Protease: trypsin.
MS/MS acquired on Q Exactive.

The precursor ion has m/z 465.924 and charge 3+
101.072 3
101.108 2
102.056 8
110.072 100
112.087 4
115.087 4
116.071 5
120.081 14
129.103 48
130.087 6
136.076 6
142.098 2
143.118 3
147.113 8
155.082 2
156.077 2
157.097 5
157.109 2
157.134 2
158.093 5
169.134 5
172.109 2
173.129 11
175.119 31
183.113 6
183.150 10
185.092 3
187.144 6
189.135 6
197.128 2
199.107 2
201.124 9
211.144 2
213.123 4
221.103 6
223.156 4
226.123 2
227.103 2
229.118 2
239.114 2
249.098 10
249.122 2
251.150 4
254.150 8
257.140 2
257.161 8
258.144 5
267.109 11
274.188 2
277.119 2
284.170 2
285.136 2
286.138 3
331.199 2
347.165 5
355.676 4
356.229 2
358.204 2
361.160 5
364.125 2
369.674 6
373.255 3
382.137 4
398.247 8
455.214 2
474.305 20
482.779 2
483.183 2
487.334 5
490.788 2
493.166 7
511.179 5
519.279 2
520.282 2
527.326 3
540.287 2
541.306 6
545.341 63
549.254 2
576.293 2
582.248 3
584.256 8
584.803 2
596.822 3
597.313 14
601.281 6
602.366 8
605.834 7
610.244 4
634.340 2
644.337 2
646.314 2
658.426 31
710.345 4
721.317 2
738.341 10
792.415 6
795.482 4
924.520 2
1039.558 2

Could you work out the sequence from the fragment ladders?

The precursor m/z of 465.924 at charge 3+ translates to a neutral mass of 1394.750 Da.

y series, C-terminal end first, starting from the mass of water plus a proton (19.018):
y1 175.119: +156.101 = R
y2 274.188: +99.069 = V
y3 373.255: +99.067 = V
y4 474.305: +101.050 = T
y5 545.341: +71.036 = A
y6 658.426: +113.085 = L/I
y7 795.482: +137.056 = H
y8 924.520: +129.038 = E
y9 1039.558: +115.038 = D
From the end of the y ladder to the whole peptide (MH+): 356.20 = an unread stretch

Starting from a proton (1.007), the b series reads from the N-terminus:
b ion 601.281: +600.274 = an unread stretch
b ion 738.341: +137.060 = H

These singly charged ions give only part of the sequence: [356.20]DEHLATVVR. L is written for L/I.

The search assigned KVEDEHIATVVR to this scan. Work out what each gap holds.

356.20 Da is KVE, whose residues add up to 356.206.
Peptide mass: 1394.752 Da (calculated).

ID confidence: 0.99
Peaks accounted for: 110.072 imm(H); 545.341 y5; 658.426 y6; 175.119 y1; 474.305 y4; 173.129 TV-CO internal; 267.109 EH internal; 738.341 b6; 249.098 EH-H2O internal; 201.124 TV internal; 257.161 y2-NH3; 398.247 y7 2+; 584.256 b5-NH3; 102.056 imm(E); 601.281 b5; 183.113 TV-H2O internal; 369.674 b6 2+; 158.093 y1-NH3; 511.179 EDEH internal; 361.160 b6-NH3 2+; 251.150 HI internal; 795.482 y7; 382.137 DEH internal; 710.345 a6; 112.087 imm(R-NH3); 223.156 HI-CO internal; 527.326 y5-H2O; 373.255 y3; 239.114 EH-CO internal; 364.125 DEH-H2O internal; 721.317 b6-NH3; 356.229 y3-NH3; 634.340 y11 2+; 455.214 b4-NH3; 101.108 a1; 229.118 VE internal; 584.803 y10 2+; 520.282 y9 2+; 274.188 y2; 924.520 y8; 576.293 y10-NH3 2+; 1039.558 y9; 157.109 y1-H2O; 211.144 b2-NH3